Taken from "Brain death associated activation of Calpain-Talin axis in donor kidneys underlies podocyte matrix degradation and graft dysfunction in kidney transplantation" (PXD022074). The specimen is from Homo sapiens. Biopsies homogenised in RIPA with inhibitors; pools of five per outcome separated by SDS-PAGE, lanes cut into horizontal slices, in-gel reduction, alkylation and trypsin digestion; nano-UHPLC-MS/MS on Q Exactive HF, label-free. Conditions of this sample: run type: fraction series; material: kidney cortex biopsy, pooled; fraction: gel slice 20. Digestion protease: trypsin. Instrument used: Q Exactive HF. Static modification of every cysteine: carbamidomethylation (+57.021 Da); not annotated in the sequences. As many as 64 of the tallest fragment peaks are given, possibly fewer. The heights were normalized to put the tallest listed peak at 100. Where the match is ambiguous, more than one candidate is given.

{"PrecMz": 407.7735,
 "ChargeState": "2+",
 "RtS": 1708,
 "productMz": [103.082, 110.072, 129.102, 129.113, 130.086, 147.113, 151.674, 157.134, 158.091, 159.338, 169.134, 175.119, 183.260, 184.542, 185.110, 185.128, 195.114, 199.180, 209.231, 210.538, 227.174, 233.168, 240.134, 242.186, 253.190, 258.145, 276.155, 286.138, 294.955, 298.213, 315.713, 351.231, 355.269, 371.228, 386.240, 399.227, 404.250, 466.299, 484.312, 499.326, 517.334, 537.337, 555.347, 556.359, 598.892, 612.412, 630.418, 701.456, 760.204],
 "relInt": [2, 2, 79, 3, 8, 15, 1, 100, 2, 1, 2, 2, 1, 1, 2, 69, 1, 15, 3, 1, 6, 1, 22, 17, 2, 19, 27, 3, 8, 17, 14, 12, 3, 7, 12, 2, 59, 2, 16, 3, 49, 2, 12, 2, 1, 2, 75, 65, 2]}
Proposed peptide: LALIKEK
Confidence: 0.50
Alternative assignments: IALIKEK - 0.50
Peak assignments under the best match:
mz,ion
129.102,y1-H2O
130.086,y1-NH3
147.113,y1
157.134,a2
185.128,b2
199.180,internal LI-CO
227.174,internal LI
242.186,internal IK
258.145,y2-H2O
276.155,y2
298.213,b3
315.713,y5(2+)
351.231,y6(2+)
355.269,internal LIK
371.228,internal IKE
386.240,y3-H2O
404.250,y3
484.312,internal LIKE
499.326,y4-H2O
517.334,y4
612.412,y5-H2O
630.418,y5
701.456,y6